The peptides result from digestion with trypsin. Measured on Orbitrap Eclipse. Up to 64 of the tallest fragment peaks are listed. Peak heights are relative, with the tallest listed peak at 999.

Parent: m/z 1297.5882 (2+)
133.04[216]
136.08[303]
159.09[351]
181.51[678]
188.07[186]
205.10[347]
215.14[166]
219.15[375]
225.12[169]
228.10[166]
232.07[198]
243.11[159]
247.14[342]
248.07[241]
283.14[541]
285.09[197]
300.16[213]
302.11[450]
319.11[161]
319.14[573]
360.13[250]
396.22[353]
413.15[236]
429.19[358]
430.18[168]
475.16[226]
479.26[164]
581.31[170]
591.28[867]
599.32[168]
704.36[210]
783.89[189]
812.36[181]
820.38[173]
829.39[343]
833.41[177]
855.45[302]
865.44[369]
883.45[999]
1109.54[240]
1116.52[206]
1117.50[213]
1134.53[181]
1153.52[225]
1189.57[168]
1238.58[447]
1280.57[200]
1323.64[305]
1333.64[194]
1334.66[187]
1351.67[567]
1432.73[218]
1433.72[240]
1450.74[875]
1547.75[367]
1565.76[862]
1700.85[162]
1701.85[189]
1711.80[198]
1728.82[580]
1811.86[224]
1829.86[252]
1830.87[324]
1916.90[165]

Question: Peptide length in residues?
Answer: Peptide length = 21 residues.

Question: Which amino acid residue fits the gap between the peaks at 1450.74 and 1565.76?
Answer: With a residue mass of 115.03, aspartate (D) matches the gap of 115.02.

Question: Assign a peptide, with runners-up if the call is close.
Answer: EIGLWFHPEELVDYTSC[Carbamidomethyl]AQNW (secure)

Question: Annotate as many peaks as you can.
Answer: [(883.45, "b7+"), (1450.74, "b12+"), (1565.76, "b13+"), (1728.82, "b14+"), (319.14, "y2+"), (1351.67, "b11+"), (302.11, "y2-NH3+"), (1238.58, "b10+"), (865.44, "b7-H2O+"), (1547.75, "b13-H2O+"), (429.19, "y3-H2O+"), (159.09, "immonium W"), (205.10, "y1+"), (1830.87, "b15+ iso1"), (136.08, "immonium Y"), (855.45, "a7+"), (1829.86, "b15+"), (360.13, "int. C[Carbamidomethyl]AQ"), (248.07, "int. SC[Carbamidomethyl]"), (1433.72, "b12-H2O+ iso1"), (1109.54, "b9+"), (1811.86, "b15-H2O+"), (1432.73, "b12-H2O+"), (133.04, "immonium C(cam)"), (300.16, "b3+"), (232.07, "int. C[Carbamidomethyl]A"), (1333.64, "b11-H2O+"), (581.31, "b5-H2O+"), (225.12, "b2-H2O+"), (430.18, "y3-NH3+"), (599.32, "b5+"), (215.14, "a2+"), (1916.90, "b16+"), (319.11, "int. SC[Carbamidomethyl]A"), (243.11, "int. QN")]

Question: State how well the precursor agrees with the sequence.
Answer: The computed m/z is 1297.5865; the error is therefore +1.3 ppm.

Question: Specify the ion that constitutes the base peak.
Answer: The peak at m/z 883.45 is assigned to b7+, which represents the first 7 residues (EIGLWFH), charge 1+.